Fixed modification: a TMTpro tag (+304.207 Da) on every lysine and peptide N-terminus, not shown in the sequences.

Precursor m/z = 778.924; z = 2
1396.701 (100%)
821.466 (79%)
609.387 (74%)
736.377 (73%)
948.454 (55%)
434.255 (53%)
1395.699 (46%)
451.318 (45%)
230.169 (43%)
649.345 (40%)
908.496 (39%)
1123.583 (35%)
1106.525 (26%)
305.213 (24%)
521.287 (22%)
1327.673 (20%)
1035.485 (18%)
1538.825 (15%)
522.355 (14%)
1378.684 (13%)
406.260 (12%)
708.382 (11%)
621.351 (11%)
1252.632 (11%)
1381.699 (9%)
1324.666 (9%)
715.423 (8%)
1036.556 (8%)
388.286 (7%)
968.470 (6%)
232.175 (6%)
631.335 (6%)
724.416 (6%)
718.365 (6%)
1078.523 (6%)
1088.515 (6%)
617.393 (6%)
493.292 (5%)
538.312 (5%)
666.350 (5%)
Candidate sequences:
1. ESQSPDSAK - almost certain, 99%
Modified residues: only the fixed ones | Chemical formula: C53[13C]14H111N13[15N]4O24 | Calculated monoisotopic mass: 1555.8339 Da | Cleavages seen: 8 of 8 | Precursor neutral mass: 1555.833 Da | Order not fixed by the main ion series: none
Fragment matches: 305.213 is cleaved tag | 406.260 is a(1) | 434.255 is b(1) | 451.318 is y(1) | 493.292 is a(2) | 521.287 is b(2) | 522.355 is y(2) | 609.387 is y(3) | 621.351 is a(3) | 631.335 is b(3)-H2O | 649.345 is b(3) | 708.382 is a(4) | 718.365 is b(4)-H2O | 724.416 is y(4) | 736.377 is b(4) | 821.466 is y(5) | 908.496 is y(6) | 948.454 is b(6) | 1035.485 is b(7) | 1036.556 is y(7) | 1078.523 is a(8) | 1088.515 is b(8)-H2O | 1106.525 is b(8) | 1123.583 is y(8)

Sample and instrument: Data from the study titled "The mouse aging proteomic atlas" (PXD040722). The sample was sourced from Mus musculus. Conditions of this sample: strain: C57BL/6J; genotype: wild type; mixed in run: ages 6, 15, 24 and 30 months. The proteins underwent trypsin digestion. What were the spectra measured on? Orbitrap Fusion Lumos.